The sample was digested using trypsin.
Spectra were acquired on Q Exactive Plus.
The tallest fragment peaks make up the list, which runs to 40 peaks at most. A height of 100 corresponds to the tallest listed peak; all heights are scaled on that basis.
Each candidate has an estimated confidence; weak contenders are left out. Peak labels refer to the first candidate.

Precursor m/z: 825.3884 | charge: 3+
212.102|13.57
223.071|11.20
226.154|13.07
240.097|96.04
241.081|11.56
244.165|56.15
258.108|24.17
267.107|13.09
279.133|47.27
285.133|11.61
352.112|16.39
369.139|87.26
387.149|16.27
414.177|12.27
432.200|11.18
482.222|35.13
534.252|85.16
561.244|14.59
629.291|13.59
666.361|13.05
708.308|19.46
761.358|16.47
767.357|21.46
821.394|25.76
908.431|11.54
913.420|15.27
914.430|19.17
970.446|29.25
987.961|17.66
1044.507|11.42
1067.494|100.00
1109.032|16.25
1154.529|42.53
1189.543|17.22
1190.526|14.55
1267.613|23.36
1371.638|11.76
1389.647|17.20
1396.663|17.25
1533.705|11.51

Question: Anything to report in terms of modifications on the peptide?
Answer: Yes, this peptide carries carbamidomethylation on C15.

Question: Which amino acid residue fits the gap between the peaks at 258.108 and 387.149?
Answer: Difference 129.041, in line with glutamate (E) (residue mass 129.043).

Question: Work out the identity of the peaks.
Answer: 244.17 is y2 | 666.36 is y5 | 913.42 is y7 | 970.45 is y8 | 1067.49 is y9 | 534.25 is y9(2+) | 1154.53 is y10 | 1267.61 is y11 | 1396.66 is y12 | 1533.71 is y13 | 767.36 is y13(2+) | 914.43 is y15(2+) | 987.96 is y16(2+) | 1044.51 is y17(2+) | 1109.03 is y18(2+) | 258.11 is b2 | 387.15 is b3 | 226.15 is y2-H2O | 240.10 is b2-H2O | 241.08 is b2-NH3 | 369.14 is b3-H2O | 482.22 is b4-H2O | 629.29 is b5-H2O | 1189.54 is b9-H2O | 1190.53 is b9-NH3 | 1389.65 is b11-H2O | 267.11 is int HE | 285.13 is int FH | 414.18 is int FHE | 432.20 is int FFH | 561.24 is int FFHE

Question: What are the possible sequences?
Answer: {"EQELFFFHELSPGSC(+57.02)FFQPK": "99%"}

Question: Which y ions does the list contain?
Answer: y2, y5, y7, y8, y9, y10, y11, y12, y13, y15, y16, y17 and y18.